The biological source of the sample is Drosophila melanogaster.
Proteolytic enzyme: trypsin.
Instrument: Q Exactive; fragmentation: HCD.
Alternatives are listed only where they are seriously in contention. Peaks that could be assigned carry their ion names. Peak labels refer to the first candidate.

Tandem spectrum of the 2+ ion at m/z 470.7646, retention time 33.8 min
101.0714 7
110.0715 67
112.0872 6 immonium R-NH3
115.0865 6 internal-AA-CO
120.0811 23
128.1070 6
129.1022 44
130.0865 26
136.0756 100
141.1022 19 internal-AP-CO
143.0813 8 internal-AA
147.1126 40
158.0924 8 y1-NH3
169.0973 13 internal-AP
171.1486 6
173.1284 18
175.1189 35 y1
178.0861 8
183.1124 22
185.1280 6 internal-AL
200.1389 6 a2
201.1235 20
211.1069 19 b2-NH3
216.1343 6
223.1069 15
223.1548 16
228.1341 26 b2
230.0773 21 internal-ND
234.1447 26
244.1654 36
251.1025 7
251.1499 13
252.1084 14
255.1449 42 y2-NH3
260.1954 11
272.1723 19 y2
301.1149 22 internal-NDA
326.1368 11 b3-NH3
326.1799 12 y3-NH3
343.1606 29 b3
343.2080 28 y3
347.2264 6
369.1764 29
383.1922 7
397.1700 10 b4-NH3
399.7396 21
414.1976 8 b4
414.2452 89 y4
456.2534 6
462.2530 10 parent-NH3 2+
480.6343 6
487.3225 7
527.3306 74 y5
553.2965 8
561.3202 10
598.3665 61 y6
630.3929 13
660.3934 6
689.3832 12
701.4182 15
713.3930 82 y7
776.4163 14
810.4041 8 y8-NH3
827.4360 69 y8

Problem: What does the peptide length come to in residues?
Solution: Residues: 9.

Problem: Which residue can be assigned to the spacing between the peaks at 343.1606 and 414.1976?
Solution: It works out to 71.0370, which fits alanine (A) (residue mass 71.0371).

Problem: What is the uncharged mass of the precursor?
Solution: M = (m/z − 1.00728) × 2 = 939.515 Da.

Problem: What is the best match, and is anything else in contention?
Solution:
1. INDALAAPR (prob. 99%)

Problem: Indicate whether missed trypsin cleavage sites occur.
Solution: No missed cleavages.

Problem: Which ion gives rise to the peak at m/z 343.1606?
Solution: m/z 343.1606 = b3; the first 3 residues (IND), charge 1+.

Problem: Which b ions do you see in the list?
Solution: b2, b3 and b4.

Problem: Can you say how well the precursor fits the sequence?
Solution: We calculate m/z 470.7642, so the error is +0.9 ppm.